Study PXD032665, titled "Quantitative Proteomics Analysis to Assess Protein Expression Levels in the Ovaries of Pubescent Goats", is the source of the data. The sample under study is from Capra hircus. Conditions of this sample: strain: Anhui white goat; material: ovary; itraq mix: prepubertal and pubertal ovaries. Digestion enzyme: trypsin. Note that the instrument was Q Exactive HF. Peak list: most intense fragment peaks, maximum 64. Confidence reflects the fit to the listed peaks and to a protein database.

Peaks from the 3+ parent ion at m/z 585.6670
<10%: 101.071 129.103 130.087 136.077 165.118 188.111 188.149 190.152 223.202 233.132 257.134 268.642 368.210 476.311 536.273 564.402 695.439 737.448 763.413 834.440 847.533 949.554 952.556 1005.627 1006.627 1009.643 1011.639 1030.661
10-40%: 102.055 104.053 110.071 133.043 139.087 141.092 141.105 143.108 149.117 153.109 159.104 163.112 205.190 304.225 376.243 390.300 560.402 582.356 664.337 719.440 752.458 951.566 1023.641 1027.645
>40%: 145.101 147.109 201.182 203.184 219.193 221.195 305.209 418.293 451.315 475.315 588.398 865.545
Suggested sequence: [iTRAQ8plex]-AC[Carbamidomethyl]QVALDEIK[iTRAQ8plex] (0.90)
Elemental formula: C62[13C]14H131N19[15N]2O23S
Theoretical neutral mass: 1753.9858 Da
Matched intensity: 16%
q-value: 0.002
Neutral mass: 1753.979 Da
Explained peaks:
y1 451.315
y2 564.402
b1 376.243
b2 536.273
b3 664.337
b4 763.413
b5 834.440
Imm-Q 101.071
Imm-E 102.055
Imm-C(cam) 133.043
tag ion 305.209